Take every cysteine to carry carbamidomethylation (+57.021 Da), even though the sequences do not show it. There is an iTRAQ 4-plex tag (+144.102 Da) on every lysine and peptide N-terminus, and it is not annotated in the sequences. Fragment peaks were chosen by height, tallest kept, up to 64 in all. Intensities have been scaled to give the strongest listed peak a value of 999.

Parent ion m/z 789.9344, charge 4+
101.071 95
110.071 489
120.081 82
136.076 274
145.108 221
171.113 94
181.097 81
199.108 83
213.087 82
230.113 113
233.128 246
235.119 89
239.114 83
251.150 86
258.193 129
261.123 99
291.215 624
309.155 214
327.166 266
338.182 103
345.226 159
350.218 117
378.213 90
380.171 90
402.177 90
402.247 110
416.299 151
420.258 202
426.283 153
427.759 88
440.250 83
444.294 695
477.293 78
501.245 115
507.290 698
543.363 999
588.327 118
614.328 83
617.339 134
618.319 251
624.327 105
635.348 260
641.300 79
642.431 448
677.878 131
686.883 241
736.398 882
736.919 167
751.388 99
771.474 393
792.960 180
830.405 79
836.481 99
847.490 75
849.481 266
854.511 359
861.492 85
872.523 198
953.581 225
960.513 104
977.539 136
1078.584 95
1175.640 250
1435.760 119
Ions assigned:
  543.363 b4
  736.398 y5
  507.290 y3
  444.294 b3
  291.215 y1
  110.071 immonium H
  642.431 b5
  771.474 b6
  854.511 b7-H2O
  136.076 immonium Y
  849.481 y6
  327.166 internal PTQ
  635.348 y4
  618.319 y4-NH3
  1175.640 y9
  233.128 internal PY-CO
  686.883 b11++
  953.581 b8-H2O
  145.108 intact tag
  309.155 internal PTQ-H2O
  420.258 y2
  872.523 b7
  792.960 b13++
  345.226 b2
  426.283 b3-H2O
  416.299 a3
  977.539 y7
  617.339 y4-H2O
  677.878 b11-H2O++
  258.193 b1
  1435.760 y11
  588.327 y9++
  350.218 internal HVL
  501.245 internal VYTH
  230.113 internal TQ
  402.247 y2-H2O
  960.513 y7-NH3
  338.182 internal THV
  261.123 internal PY
  101.071 immonium Q
  1078.584 y8
  171.113 internal PT-CO
  402.177 internal YTH
  235.119 internal HP
  251.150 internal LH
  861.492 b14++
  199.108 internal PT
  239.114 internal TH
  440.250 internal PTQI
  181.097 internal PT-H2O
Ranking:
* ISVVVETVYTHVLHPYPTQITQSEK (99%)
Modifications: only the fixed ones | Chemical formula: C139[13C]6H230N34[15N]2O42 | Precursor error: -0.8 ppm | Intensity explained: 90% | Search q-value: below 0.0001 | Taxon: Mus musculus

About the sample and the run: The origin of the sample is Mus musculus. Conditions of this sample: material: sperm; itraq mix: Cmtm4 knockout and wild type. Protease used: trypsin. Data were collected on Q Exactive.